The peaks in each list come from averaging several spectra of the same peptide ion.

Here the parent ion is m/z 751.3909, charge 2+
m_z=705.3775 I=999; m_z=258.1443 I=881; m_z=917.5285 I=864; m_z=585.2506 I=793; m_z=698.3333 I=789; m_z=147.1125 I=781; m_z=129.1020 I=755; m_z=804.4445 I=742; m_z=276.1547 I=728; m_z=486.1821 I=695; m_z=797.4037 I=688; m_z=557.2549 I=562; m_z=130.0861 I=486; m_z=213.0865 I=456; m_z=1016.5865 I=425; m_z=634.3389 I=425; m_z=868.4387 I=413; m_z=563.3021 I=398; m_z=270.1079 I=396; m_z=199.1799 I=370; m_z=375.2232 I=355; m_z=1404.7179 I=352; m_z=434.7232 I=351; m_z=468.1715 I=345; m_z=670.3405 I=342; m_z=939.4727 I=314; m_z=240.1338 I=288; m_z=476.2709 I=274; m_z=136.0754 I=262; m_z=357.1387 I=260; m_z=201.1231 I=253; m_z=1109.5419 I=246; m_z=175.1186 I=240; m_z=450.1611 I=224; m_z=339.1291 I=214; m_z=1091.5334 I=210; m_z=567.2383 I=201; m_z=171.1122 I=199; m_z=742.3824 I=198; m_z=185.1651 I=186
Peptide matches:
* PN(+0.98)GSEVLVAASTVEK, firm, 99%
Calculated mass: 1500.7672 Da
Intensity explained: 86%
Backbone bonds with an ion: 14 of 14
From protein: Large ribosomal subunit protein uL18 (rplR, P0C018)
Organism: Escherichia coli
Stretches of unproven order: none
Peak annotations:
y(1)-H2O 129.1020
y(1)-NH3 130.0861
y(1) 147.1125
internal VA 171.1122
internal TV 201.1231
b(2) 213.0865
y(2)-H2O 258.1443
b(3) 270.1079
y(2) 276.1547
b(4)-H2O 339.1291
b(4) 357.1387
y(3) 375.2232
b(5)-H2O 468.1715
y(4) 476.2709
b(5) 486.1821
a(6) 557.2549
y(5) 563.3021
b(6)-H2O 567.2383
b(6) 585.2506
y(6) 634.3389
a(7) 670.3405
b(7) 698.3333
y(7) 705.3775
p-H2O(2+) 742.3824
b(8) 797.4037
y(8) 804.4445
b(9) 868.4387
y(9) 917.5285
b(10) 939.4727
b(12)-H2O 1109.5419
y(14) 1404.7179

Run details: The specimen is from Escherichia coli. Fragmented using HCD.